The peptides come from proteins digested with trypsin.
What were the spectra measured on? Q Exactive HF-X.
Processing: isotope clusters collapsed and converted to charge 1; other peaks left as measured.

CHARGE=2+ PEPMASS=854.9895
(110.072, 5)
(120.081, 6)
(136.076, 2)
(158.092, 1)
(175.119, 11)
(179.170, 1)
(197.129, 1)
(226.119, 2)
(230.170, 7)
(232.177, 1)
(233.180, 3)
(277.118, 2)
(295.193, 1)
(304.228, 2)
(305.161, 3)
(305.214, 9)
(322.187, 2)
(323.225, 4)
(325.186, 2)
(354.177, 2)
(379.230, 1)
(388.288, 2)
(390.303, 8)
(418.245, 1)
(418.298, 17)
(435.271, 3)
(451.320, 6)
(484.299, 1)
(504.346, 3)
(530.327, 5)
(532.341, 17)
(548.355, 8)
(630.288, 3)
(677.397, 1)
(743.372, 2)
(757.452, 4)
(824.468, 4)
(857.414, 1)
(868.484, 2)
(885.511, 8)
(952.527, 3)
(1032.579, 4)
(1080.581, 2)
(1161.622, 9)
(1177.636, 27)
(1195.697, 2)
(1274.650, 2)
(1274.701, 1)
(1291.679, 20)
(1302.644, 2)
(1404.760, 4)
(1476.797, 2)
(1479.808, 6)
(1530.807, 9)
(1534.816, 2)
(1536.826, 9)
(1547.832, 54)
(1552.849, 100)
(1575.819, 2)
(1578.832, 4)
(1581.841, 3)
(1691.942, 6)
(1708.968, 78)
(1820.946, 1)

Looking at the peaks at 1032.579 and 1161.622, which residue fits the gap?
The residue mass of glutamate (E) is 129.043, which matches the gap of 129.043.

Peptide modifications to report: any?
Yes, the peptide has a TMTpro tag on the N-terminus.

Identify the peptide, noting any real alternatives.
[+304.2071]-LNPQQFEILFR
Posterior probability: 99%
Could also be: none in contention

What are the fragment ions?
y1+ 175.119, y2+ 322.187, y3+ 435.271, y4+ 548.355, y5+ 677.397, y6+ 824.468, y7+ 952.527, y8+ 1080.581, y9+ 1177.636, y10+ 1291.679, b1+ 418.298, b2+ 532.341, b4+ 757.452, b5+ 885.511, b6+ 1032.579, b7+ 1161.622, b8+ 1274.701, y1-NH3+ 158.092, y2-NH3+ 305.161, y3-NH3+ 418.245, y10-NH3+ 1274.650, b5-NH3+ 868.484, a1+ 390.303, a2+ 504.346, prec+ 1708.968, int PQQ 354.177, int PQQFE 630.288, int PQQFEI 743.372, immonium F 120.081, intact tag 305.214

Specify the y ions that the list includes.
y1, y2, y3, y4, y5, y6, y7, y8, y9 and y10.

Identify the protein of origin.
Dolichyl-diphosphooligosaccharide--protein glycosyltransferase subunit STT3A (STT3A, A0A9F5IZN2), residues 290 to 300.

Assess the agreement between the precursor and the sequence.
theoretical_mz=854.9889; error=+0.7 ppm.

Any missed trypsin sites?
No site was missed.